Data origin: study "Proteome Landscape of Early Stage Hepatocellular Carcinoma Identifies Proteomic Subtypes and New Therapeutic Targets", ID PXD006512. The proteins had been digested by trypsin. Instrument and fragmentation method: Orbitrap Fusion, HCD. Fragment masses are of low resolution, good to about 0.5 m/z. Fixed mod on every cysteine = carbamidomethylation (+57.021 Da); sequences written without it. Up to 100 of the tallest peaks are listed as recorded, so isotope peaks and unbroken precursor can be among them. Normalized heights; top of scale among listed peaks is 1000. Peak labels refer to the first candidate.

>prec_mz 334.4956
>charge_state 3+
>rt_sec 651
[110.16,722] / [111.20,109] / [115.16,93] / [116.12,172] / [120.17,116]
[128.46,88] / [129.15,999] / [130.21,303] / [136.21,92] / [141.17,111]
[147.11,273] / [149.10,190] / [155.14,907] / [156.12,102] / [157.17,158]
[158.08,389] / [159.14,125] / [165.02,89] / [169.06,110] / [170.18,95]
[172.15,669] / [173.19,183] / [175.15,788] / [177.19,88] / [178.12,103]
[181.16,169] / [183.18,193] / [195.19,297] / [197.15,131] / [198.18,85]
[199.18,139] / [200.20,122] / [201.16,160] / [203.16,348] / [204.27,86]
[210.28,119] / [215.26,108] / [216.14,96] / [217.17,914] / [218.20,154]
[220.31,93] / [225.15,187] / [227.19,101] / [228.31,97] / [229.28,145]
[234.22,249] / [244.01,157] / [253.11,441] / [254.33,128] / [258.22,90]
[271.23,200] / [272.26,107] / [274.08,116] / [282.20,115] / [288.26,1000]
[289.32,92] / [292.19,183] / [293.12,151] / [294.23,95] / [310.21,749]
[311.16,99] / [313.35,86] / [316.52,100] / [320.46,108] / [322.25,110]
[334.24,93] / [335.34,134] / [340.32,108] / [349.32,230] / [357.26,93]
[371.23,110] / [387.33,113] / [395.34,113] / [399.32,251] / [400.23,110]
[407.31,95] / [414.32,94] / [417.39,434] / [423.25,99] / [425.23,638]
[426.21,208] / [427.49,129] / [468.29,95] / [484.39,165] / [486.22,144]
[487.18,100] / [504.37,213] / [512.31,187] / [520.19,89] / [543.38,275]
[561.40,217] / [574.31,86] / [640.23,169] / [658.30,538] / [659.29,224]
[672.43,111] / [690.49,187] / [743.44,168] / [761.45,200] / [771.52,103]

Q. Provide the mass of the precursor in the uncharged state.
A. It comes to 1000.465 Da, via (m/z − 1.00728) × 3.

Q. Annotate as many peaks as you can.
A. 110.16 immonium H, 129.15 y1-H2O, 147.11 y1, 175.15 y3++, 203.16 a2, 234.22 y2, 349.32 y3, 486.22 y4, 543.38 y5, 658.30 y6, 659.29 y6 isotope, 771.52 y7

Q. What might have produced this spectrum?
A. VMIDGHDSK
Estimated confidence: 0.99

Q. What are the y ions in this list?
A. y1, y2, y3, y4, y5, y6 and y7.

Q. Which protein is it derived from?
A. Bile salt export pump (ABCB11, O95342), residues 1137 to 1145.

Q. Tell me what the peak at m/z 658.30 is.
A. The peak at m/z 658.30 is assigned to y6, which represents the last 6 residues (DGHDSK), charge 1+.

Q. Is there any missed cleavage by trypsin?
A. No missed sites.